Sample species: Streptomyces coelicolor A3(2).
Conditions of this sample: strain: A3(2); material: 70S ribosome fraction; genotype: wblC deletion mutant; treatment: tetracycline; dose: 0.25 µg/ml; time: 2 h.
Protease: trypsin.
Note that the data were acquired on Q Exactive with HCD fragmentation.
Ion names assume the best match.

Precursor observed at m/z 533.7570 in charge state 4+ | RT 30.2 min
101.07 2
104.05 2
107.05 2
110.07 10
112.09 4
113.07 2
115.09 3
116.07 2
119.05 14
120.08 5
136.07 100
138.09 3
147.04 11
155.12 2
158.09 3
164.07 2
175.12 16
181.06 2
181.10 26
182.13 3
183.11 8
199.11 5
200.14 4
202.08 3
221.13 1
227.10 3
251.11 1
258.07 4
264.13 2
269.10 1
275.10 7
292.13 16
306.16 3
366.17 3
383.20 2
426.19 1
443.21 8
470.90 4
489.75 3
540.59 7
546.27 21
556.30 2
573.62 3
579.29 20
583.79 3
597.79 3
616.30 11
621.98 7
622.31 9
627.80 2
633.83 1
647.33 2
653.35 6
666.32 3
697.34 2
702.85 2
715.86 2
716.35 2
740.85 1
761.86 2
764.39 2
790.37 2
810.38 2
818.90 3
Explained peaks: none
Leading candidate: not identified
Neutral mass: 2130.999 Da